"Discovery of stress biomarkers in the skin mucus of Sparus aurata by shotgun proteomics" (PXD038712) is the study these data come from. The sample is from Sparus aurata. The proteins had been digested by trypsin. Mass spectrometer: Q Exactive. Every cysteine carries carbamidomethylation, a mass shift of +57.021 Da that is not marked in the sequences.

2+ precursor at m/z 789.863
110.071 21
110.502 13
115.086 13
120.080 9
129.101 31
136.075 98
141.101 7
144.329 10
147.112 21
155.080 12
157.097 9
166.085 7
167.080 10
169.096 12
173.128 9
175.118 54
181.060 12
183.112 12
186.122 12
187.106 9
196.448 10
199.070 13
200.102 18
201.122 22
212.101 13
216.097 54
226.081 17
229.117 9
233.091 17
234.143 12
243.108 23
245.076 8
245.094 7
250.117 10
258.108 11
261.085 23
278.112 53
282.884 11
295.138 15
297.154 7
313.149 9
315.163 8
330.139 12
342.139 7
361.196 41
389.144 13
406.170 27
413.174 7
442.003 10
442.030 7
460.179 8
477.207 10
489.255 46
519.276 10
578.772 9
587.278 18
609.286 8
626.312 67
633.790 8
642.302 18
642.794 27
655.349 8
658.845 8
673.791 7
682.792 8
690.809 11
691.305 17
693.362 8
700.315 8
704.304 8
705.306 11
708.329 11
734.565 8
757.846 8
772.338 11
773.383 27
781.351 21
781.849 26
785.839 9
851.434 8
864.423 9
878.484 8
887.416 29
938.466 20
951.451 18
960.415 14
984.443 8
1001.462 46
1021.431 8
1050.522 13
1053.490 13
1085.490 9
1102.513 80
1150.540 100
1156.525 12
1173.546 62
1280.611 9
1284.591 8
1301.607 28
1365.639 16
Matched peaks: 175.12 (y1); 361.20 (y2); 489.26 (y3); 626.31 (y4); 773.38 (y5); 887.42 (y6); 1001.46 (y7); 1102.51 (y8); 1173.55 (y9); 587.28 (y9++); 1301.61 (y10); 708.33 (y11++); 278.11 (b2); 406.17 (b3); 477.21 (b4); 609.29 (y4-NH3); 984.44 (y7-NH3); 1085.49 (y8-NH3); 1156.53 (y9-NH3); 1284.59 (y10-NH3); 642.30 (y10-H2O++); 642.79 (y10-NH3++); 261.09 (b2-NH3); 389.14 (b3-NH3); 460.18 (b4-NH3); 250.12 (a2); 781.35 (p-NH3++); 200.10 (int(QA)); 216.10 (int(TN)); 243.11 (int(NQ)); 330.14 (int(TNN)); 110.07 (H immonium); 120.08 (F immonium); 136.08 (Y immonium); 781.85 (p-NH3++ isotope)
Top candidate: YNQATNNFHQWR - firm
Modifications: none
Formula: C70H95N23O20
Monoisotopic mass: 1577.7124 Da
Share of listed intensity explained: 56%
Cleavages seen: 11 of 11
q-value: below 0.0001
From protein: Vasodilator-stimulated phosphoprotein (vaspb, A0A671V2Q8)
Organism: Sparus aurata